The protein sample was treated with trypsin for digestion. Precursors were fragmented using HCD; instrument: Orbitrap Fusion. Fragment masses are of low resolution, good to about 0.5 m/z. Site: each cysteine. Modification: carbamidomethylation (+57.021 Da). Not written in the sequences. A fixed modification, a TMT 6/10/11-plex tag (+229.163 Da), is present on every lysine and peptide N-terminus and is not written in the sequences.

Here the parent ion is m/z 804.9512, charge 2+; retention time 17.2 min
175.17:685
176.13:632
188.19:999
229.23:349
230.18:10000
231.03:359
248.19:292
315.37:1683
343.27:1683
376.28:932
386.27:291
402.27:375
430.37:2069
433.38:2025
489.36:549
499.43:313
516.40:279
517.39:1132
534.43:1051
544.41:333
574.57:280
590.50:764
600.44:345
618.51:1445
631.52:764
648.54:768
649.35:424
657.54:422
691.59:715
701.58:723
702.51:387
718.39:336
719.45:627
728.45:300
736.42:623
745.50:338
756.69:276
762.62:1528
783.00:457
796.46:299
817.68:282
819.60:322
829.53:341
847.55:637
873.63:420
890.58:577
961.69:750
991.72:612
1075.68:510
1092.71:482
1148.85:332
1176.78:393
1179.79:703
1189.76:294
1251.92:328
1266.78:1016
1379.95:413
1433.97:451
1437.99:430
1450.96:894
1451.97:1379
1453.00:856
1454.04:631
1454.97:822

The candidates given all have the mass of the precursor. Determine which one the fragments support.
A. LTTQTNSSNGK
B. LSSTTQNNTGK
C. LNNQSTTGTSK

B = LSSTTQNNTGK.

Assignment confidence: 99%
Labelled peaks: 315.37 a1 | 343.27 b1 | 376.28 y1 | 402.27 a2 | 430.37 b2 | 433.38 y2 | 489.36 a3 | 499.43 b3-H2O | 516.40 y3-H2O | 517.39 b3 | 534.43 y3 | 600.44 b4-H2O | 618.51 b4 | 631.52 y4-NH3 | 648.54 y4 | 649.35 y4 M+1 | 691.59 a5 | 701.58 b5-H2O | 702.51 b5-H2O M+1 | 719.45 b5 | 745.50 y5-NH3 | 762.62 y5 | 819.60 a6 | 829.53 b6-H2O | 847.55 b6 | 873.63 y6-NH3 | 890.58 y6 | 961.69 b7 | 991.72 y7 | 1092.71 y8 | 1176.78 b9 | 1179.79 y9 | 1266.78 y10